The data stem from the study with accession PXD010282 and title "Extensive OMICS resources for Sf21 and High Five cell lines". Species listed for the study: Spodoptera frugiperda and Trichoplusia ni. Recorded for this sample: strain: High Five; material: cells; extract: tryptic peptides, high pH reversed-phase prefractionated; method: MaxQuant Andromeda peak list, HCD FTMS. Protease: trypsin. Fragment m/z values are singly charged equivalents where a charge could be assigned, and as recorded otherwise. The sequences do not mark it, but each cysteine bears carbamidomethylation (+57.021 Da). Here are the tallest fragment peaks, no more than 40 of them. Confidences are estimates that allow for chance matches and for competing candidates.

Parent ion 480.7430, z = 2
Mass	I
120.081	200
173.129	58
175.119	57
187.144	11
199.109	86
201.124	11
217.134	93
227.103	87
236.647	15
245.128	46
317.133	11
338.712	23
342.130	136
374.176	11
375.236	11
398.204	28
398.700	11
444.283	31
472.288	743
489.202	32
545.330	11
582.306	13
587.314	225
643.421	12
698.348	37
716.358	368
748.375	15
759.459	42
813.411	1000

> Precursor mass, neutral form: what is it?
That works out to 959.471 Da: (m/z − 1.00728) × 2.

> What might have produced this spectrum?
FPEDPSLR (almost certain, 99%)

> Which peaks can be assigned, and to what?
imm. F at 120.081, internal SL-CO at 173.129, y1 at 175.119, internal PE-CO at 199.109, internal SL at 201.124, a2 at 217.134, internal PE at 227.103, y4++ at 236.647, b2 at 245.128, internal PED at 342.130, y3 at 375.236, y7-H2O++ at 398.204, y7-NH3++ at 398.700, y4 at 472.288, b4 at 489.202, y5 at 587.314, y6-H2O at 698.348, y6 at 716.358, y7 at 813.411

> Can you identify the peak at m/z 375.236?
Peak at m/z 375.236, assigned y3: the last 3 residues (SLR), charge 1+.

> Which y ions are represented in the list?
y1, y3, y4, y5, y6 and y7.

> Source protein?
THAP domain-containing protein 1-like (LOC113500126, A0A7E5W7L2, Trichoplusia ni), residues 67 to 74.